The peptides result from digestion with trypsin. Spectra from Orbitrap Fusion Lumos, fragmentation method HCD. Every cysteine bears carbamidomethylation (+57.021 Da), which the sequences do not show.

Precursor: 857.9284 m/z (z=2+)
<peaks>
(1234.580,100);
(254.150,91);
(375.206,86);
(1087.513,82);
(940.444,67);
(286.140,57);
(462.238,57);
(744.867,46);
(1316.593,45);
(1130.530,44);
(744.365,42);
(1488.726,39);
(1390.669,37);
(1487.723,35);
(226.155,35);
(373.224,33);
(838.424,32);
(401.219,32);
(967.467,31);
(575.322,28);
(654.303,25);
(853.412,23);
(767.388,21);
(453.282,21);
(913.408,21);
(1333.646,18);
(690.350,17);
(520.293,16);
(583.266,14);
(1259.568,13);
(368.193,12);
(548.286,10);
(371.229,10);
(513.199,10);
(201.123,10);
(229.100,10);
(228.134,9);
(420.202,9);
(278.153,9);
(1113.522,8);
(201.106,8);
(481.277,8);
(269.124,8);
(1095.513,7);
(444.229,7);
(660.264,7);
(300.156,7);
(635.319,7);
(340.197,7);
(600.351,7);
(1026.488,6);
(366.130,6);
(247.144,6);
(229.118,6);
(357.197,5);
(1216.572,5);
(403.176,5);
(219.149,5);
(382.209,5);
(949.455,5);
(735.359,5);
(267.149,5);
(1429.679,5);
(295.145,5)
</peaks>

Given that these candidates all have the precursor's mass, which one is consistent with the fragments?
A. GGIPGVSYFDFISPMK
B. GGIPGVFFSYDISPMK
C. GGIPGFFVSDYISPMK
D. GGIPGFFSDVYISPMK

B fits best. b and y ion matches: 12 for A, 16 for B, 12 for C and 10 for D.

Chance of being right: 99%
Peak labels: 1234.58: y(10), 254.15: int(PGV), 375.21: y(3), 1087.51: y(9), 940.44: y(8), 462.24: y(4), 744.87: y(13)^2 13C, 744.37: y(13)^2, 1488.73: y(13) 13C, 1390.67: y(12), 1487.72: y(13), 401.22: int(PGVF), 575.32: y(5), 853.41: y(7), 453.28: a(6), 1333.65: y(11), 690.35: y(6), 548.29: int(PGVFF), 513.20: int(FSYD), 201.12: int(IS), 229.10: int(PM), 228.13: b(3), 278.15: y(2), 201.11: int(PM-CO), 481.28: b(6), 444.23: y(4)-H2O, 635.32: int(PGVFFS), 366.13: int(SYD), 247.14: int(VF), 229.12: int(DI), 357.20: y(3)-H2O, 1216.57: y(10)-H2O, 219.15: int(VF-CO), 382.21: b(5), 735.36: y(13)-H2O^2, 267.15: int(FF-CO), 295.15: int(FF)